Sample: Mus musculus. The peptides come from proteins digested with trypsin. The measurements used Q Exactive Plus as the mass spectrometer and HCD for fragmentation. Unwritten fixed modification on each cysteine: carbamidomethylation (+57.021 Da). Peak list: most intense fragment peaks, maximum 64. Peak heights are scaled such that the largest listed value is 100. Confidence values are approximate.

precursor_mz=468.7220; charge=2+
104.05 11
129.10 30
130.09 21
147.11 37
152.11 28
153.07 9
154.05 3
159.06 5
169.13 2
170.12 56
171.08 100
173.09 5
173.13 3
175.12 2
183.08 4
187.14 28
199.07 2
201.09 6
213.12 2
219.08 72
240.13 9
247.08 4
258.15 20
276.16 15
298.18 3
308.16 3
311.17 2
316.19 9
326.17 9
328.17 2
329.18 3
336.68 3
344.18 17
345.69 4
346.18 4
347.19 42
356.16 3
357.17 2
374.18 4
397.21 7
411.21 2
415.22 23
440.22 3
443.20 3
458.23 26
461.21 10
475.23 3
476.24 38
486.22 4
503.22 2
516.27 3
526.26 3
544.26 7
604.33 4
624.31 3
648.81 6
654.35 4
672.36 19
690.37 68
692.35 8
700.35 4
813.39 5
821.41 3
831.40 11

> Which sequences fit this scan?
1. DMK(hib)EAEK (0.90)

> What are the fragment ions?
147.11 -> y1 +K | 276.16 -> y2 +E | 347.19 -> y3 +A | 476.24 -> y4 +E | 690.37 -> y5 +K(hib) | 345.69 -> y5++ | 821.41 -> y6 +M | 411.21 -> y6++ | 247.08 -> b2 +DM | 461.21 -> b3 +K(hib) | 129.10 -> y1-H2O | 130.09 -> y1-NH3 | 258.15 -> y2-H2O | 329.18 -> y3-H2O | 458.23 -> y4-H2O | 672.36 -> y5-H2O | 336.68 -> y5-H2O++ | 443.20 -> b3-H2O | 219.08 -> a2 | 173.09 -> int. EA-CO | 183.08 -> int. EA-H2O | 201.09 -> int. EA | 316.19 -> int. K(hib)E-CO | 326.17 -> int. K(hib)E-H2O | 344.18 -> int. K(hib)E | 346.18 -> int. MK(hib) | 397.21 -> int. K(hib)EA-H2O | 415.22 -> int. K(hib)EA | 475.23 -> int. MK(hib)E | 544.26 -> int. K(hib)EAE | 104.05 -> imm. M

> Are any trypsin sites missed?
No site was missed.

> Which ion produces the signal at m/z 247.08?
The signal at m/z 247.08 is annotated b2: the first 2 residues (DM), charge 1+.

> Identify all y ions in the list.
y1, y2, y3, y4, y5 and y6.

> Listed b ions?
b2 and b3.